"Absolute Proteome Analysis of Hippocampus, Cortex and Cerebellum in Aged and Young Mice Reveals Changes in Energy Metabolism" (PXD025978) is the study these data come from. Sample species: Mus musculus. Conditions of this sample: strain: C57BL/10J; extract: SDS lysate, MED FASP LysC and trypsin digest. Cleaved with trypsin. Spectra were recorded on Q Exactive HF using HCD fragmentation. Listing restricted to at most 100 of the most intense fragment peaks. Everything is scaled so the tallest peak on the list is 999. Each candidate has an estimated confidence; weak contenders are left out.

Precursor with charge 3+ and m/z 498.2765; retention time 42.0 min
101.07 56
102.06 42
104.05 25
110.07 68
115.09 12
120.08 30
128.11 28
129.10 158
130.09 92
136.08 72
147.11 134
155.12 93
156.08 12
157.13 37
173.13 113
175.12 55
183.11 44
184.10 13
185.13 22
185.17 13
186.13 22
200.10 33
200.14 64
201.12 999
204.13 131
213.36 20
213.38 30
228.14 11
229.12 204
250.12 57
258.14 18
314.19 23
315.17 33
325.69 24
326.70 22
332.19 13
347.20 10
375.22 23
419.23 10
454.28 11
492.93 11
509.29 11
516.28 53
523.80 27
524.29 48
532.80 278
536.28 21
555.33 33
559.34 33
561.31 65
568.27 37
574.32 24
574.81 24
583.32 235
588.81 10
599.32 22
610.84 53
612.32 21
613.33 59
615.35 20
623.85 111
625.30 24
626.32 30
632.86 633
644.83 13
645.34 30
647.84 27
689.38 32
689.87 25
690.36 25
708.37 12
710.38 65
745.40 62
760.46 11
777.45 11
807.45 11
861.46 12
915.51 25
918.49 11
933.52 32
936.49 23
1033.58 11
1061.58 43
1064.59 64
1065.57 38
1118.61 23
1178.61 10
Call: N(deam)IVTPRTPPPSQGK, probability 98%
Modified residues: deamidation on N1; Chemical formula: C65H109N19O21; Mass error: +2.1 ppm; Intensity explained: 65%; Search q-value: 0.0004; Organism: Mus musculus
Explained peaks: 147.11 is y1, 204.13 is y2, 332.19 is y3, 419.23 is y4, 516.28 is y5, 613.33 is y6, 710.38 is y7, 1064.59 is y10, 532.80 is y10++, 583.32 is y11++, 632.86 is y12++, 229.12 is b2, 645.34 is b12++, 129.10 is y1-H2O, 130.09 is y1-NH3, 186.13 is y2-H2O, 314.19 is y3-H2O, 315.17 is y3-NH3, 524.29 is y10-NH3++, 574.32 is y11-H2O++, 574.81 is y11-NH3++, 623.85 is y12-H2O++, 201.12 is a2, 101.07 is imm. Q